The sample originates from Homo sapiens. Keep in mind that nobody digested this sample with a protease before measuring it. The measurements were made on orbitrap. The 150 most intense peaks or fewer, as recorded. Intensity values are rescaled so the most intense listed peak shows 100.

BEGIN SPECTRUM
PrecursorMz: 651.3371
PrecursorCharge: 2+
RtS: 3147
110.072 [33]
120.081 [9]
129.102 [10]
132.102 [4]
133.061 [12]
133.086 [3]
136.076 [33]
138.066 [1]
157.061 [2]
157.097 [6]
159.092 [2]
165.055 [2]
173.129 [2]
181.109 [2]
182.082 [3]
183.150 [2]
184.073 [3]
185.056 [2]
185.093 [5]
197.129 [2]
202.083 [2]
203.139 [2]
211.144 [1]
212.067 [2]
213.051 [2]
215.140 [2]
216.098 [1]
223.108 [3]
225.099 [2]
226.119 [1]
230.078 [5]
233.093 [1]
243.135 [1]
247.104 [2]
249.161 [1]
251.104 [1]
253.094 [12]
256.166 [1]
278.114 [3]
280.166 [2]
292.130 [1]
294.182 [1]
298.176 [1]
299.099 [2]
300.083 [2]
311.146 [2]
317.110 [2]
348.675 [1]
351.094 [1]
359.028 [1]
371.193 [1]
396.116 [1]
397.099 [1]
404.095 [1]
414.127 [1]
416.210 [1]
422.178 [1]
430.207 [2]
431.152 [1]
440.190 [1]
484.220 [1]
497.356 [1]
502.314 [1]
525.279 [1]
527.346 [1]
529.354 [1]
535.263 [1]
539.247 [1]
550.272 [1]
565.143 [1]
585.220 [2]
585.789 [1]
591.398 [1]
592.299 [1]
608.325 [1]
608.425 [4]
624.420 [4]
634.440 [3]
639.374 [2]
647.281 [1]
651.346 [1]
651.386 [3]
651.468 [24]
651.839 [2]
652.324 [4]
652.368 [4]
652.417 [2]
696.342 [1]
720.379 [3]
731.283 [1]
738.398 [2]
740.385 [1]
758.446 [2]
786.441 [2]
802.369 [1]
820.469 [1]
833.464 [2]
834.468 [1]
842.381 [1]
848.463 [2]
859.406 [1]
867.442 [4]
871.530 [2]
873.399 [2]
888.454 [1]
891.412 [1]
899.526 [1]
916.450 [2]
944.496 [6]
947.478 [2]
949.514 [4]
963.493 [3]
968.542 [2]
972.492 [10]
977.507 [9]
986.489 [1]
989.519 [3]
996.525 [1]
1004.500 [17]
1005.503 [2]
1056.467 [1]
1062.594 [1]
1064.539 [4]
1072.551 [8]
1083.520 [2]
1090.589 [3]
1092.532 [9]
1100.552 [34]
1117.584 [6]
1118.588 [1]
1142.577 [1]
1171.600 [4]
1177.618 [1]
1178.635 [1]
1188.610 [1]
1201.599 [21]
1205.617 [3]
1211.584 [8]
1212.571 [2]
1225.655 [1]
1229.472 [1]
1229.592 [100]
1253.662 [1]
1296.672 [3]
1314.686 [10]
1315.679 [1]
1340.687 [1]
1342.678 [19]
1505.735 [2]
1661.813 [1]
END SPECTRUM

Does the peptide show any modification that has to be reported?
No, none to report.

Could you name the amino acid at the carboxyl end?
Leucine or isoleucine [L/I].

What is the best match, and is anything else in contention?
SPLHERIYCAL
Confidence: very strong, 99%

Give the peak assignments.
110.072 (immonium H), 132.102 (y1+), 136.076 (immonium Y), 157.097 (a2+), 185.093 (b2+), 203.139 (y2+), 280.166 (b3-H2O+), 298.176 (b3+), 550.272 (b9++), 585.789 (b10++), 720.379 (b6+), 738.398 (y6+), 833.464 (b7+), 834.468 (b7+ 13C), 867.442 (y7+), 986.489 (y8-H2O+), 996.525 (b8+), 1004.500 (y8+), 1005.503 (y8+ 13C), 1100.552 (y9-NH3+), 1117.584 (y9+), 1118.588 (y9+ 13C)

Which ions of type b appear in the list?
b2, b3, b6, b7, b8, b9 and b10.